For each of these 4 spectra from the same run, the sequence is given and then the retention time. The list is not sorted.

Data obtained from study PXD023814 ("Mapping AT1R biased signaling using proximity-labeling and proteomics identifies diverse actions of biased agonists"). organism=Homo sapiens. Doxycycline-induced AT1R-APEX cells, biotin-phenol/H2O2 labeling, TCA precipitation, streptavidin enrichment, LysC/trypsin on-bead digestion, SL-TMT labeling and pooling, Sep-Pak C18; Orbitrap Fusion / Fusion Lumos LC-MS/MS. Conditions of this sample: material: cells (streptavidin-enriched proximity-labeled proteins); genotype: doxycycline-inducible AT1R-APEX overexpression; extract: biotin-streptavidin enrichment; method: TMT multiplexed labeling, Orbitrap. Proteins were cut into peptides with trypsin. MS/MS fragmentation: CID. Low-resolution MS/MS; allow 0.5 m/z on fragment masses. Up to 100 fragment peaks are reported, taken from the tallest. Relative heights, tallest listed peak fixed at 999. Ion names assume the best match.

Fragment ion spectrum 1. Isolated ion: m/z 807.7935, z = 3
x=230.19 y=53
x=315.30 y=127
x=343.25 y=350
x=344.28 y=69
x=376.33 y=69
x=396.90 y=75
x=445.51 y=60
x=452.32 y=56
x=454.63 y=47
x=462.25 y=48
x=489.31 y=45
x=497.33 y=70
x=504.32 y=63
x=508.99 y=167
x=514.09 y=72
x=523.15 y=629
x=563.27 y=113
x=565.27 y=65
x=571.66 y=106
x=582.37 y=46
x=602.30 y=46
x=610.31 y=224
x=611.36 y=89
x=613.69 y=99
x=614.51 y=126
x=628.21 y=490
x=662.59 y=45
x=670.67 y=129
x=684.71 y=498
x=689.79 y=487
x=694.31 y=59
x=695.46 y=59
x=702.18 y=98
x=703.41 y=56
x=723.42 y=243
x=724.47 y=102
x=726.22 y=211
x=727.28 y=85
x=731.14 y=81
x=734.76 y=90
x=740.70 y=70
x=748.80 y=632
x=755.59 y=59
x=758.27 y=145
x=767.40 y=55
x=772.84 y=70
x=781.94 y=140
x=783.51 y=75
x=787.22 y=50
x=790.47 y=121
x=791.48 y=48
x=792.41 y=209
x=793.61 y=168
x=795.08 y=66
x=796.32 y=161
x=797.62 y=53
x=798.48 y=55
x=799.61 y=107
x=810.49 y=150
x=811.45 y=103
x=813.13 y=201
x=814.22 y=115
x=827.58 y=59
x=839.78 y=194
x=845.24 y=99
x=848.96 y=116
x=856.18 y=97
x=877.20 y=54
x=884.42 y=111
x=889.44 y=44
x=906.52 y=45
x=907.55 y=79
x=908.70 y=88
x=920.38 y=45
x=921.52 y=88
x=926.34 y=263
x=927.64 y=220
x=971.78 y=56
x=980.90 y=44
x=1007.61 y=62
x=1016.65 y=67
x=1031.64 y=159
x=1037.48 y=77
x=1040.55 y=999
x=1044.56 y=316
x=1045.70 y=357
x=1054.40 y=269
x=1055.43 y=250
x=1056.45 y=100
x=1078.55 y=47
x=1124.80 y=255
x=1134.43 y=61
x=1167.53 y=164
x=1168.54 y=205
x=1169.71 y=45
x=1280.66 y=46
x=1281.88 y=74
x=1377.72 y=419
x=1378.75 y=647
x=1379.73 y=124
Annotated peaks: y4 462.25, y5 563.27, y6 726.22, y8 926.34, y9 1054.40, y10 1167.53, y11 1280.66, y12 1377.72, y12^2 689.79, y13^2 758.27, y16^2 906.52, y19^2 1040.55, b1 343.25, b3 497.33, b4 610.31, b5 723.42, b6 810.49, b7 907.55, b8 1044.56, b8^2 523.15, b10^2 628.21, b11^2 684.71, b14^2 848.96, y9-NH3 1037.48, b6-H2O 792.41, b7-H2O 889.44, a4 582.37, b12^2 or y13-H2O^2 748.80, b4 13C 611.36, b5 13C 724.47, y6 13C 727.28
Rank 1: [TMT6plex]-IPGLLSPHPLLQLSYTATDR
Conf.: 99%
Retention time: 82.6 min

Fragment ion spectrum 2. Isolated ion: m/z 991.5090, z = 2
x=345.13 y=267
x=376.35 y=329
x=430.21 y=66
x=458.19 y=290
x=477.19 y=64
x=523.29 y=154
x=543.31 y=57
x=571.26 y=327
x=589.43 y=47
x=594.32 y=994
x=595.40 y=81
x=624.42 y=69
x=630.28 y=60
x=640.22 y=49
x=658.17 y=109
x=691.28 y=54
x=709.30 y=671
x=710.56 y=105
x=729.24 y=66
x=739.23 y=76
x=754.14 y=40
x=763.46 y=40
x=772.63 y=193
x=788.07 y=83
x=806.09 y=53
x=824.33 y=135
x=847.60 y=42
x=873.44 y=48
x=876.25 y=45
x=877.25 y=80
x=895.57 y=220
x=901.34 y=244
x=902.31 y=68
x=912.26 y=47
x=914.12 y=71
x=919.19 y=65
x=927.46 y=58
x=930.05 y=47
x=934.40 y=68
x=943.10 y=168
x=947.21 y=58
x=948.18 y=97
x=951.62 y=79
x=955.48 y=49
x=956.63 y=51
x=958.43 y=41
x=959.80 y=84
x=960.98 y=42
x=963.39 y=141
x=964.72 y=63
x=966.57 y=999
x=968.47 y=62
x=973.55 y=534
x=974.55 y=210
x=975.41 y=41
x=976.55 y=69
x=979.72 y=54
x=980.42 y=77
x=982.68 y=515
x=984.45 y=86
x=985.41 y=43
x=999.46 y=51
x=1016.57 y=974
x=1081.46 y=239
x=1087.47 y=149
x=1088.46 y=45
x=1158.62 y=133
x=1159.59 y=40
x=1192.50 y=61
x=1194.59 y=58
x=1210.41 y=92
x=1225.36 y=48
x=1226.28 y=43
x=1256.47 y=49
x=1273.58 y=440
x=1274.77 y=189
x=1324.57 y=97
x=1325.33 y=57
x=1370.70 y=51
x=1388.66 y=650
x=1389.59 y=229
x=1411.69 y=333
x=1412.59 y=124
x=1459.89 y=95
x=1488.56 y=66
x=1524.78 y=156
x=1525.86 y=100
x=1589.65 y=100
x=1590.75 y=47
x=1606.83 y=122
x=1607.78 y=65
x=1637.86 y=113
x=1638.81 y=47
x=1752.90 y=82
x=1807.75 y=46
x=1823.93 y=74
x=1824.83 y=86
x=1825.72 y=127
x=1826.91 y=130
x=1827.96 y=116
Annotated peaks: y1 376.35, y2 523.29, y3 594.32, y4 709.30, y5 824.33, y6 895.57, y7 966.57, y8 1081.46, y9 1210.41, y10 1324.57, y11 1411.69, y12 1524.78, y13 1637.86, b1 345.13, b2 458.19, b3 571.26, b4 658.17, b5 772.63, b6 901.34, b7 1016.57, b8 1087.47, b9 1158.62, b10 1273.58, b11 1388.66, b13 1606.83, y4-H2O 691.28, y9-H2O 1192.50, b4-H2O 640.22, b7-NH3 999.46, b10-NH3 1256.47, b11-H2O 1370.70, b13-NH3 1589.65, a2 430.21, a3 543.31, a4 630.28, a6 873.44, precursor-H2O^2 982.68, y3 13C 595.40, b6 13C 902.31, b8 13C 1088.46, b9 13C 1159.59, b10 13C 1274.77, b11 13C 1389.59, y11 13C 1412.59, y12 13C 1525.86, b13-NH3 13C 1590.75, b13 13C 1607.78, y13 13C 1638.81
Rank 1: [TMT6plex]-DLLSNEDAADDAFK[TMT6plex]
Conf.: 99%
Retention time: 50.3 min

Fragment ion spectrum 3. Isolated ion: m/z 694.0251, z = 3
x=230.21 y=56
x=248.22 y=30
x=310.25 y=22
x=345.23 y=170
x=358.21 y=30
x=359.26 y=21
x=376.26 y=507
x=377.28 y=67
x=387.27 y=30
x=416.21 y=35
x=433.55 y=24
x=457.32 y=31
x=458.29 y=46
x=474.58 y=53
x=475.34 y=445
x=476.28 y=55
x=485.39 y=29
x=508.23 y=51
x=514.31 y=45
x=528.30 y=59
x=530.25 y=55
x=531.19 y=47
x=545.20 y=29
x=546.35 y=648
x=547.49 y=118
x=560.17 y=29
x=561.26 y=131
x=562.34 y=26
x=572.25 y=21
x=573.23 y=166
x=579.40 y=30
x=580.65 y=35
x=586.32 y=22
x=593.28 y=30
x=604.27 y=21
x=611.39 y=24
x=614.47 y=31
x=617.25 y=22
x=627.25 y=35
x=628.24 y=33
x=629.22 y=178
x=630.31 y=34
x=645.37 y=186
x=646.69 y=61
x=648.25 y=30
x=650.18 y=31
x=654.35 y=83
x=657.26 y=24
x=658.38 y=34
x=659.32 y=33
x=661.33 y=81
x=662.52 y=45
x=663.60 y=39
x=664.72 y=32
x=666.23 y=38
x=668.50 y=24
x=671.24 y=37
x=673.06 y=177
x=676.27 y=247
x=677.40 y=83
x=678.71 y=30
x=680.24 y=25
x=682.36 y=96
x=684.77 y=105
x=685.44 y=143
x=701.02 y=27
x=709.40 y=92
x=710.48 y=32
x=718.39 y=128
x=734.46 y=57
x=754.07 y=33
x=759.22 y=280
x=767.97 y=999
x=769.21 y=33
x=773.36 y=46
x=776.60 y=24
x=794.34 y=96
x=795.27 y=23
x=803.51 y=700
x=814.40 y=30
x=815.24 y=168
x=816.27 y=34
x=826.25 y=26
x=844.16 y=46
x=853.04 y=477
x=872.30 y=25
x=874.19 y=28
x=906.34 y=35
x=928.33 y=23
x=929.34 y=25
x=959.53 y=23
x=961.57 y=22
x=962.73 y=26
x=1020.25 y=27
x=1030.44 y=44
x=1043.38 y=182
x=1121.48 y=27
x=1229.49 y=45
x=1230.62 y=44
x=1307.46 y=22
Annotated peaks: y1 376.26, y2 475.34, y3 546.35, y7 959.53, b2 508.23, b4 734.46, b6 906.34, b8 1121.48, b8^2 561.26, b10 1307.46, b10^2 654.35, b11^2 718.39, b12^2 767.97, b13^2 803.51, b14^2 853.04, b11-H2O^2 709.40, b13-H2O^2 794.34, y4 or y10^2 645.37, b12-H2O^2 or b12-NH3^2 759.22, y1 13C 377.28, y2 13C 476.28, y3 13C 547.49
Rank 1: [TMT6plex]-YDPEGDNTGEQVAVK[TMT6plex]
Conf.: 99%
Retention time: 28.8 min

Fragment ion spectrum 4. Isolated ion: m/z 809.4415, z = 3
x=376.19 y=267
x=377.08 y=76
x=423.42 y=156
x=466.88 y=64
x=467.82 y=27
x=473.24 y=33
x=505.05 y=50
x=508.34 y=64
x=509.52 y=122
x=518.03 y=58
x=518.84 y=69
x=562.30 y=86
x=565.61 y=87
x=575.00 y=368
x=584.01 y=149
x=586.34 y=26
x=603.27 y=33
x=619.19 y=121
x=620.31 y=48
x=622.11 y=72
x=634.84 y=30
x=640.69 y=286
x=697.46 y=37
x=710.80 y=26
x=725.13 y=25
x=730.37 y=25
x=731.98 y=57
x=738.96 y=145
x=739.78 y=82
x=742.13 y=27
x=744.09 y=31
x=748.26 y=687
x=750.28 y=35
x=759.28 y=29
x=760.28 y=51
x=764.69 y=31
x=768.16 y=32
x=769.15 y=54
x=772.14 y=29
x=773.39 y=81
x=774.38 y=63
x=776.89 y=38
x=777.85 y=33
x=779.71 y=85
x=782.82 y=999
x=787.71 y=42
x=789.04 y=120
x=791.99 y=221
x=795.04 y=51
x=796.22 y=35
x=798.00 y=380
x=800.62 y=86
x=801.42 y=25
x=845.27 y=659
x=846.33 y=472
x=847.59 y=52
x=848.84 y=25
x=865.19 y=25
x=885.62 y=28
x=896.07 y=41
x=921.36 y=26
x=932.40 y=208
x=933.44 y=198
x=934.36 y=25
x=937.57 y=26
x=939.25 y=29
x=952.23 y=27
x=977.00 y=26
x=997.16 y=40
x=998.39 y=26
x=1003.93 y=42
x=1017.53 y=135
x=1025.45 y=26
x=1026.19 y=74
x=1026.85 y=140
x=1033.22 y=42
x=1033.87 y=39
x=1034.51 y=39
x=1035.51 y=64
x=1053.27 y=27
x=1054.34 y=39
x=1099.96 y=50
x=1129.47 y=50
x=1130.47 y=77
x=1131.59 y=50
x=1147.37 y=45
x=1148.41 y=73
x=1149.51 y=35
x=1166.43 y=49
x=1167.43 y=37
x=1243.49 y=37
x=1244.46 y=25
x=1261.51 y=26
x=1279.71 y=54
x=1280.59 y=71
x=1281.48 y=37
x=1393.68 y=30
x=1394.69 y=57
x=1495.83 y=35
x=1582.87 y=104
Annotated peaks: y1 376.19, y2 562.30, y3 619.19, y4 748.26, y5 845.27, y5^2 423.42, y6 932.40, y8 1147.37, y15^2 977.00, b3 603.27, b4 750.28, b8 1166.43, b8^2 584.01, b9 1279.71, b9^2 640.69, b10 1393.68, b11-H2O^2 738.96, y8-H2O^2 or y8-NH3^2 565.61, b8-H2O^2 or a3 575.00, y12-H2O^2 or y12-NH3^2 779.71, y1 13C 377.08, y3 13C 620.31, b8 13C 1167.43
Rank 1: [TMT6plex]-IMEFTTTLLNTSPEGWK[TMT6plex]
Conf.: 99%
Retention time: 97.6 min